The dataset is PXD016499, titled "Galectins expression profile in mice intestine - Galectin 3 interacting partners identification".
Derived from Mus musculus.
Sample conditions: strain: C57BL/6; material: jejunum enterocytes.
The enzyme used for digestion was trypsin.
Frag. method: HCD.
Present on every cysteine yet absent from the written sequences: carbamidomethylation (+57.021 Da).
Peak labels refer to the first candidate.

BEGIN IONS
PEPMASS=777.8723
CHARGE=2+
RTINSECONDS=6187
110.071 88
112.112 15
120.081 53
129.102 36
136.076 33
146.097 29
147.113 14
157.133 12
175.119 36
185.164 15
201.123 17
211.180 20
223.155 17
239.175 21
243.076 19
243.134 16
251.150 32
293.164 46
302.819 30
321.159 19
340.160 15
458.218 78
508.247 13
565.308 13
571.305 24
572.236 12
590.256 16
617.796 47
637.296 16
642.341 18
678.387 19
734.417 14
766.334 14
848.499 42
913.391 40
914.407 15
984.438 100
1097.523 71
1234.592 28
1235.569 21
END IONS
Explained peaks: 175.119 -> y1 +R; 508.247 -> y4 +EFG; 637.296 -> y5 +E; 766.334 -> y6 +E; 913.391 -> y7 +F; 984.438 -> y8 +A; 1097.523 -> y9 +L; 1234.592 -> y10 +H; 617.796 -> y10++; 321.159 -> b2 +[Delta:H(2)C(2)]-FF; 458.218 -> b3 +H; 571.305 -> b4 +L; 642.341 -> b5 +A; 146.097 -> a1; 293.164 -> a2; 223.155 -> internal HL-CO; 251.150 -> internal HL; 110.071 -> H immonium; 120.081 -> F immonium
Assignment: [Delta:H(2)C(2)]-FFHLAFEEEFGR
Conf.: 85%
Alternatives: another sequence or form (15%)
Precursor error: -0.2 ppm; Explained intensity: 65%; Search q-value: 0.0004; Observed mass: 1553.730 Da; Order not fixed by the main ion series: F1-F2, E9-G11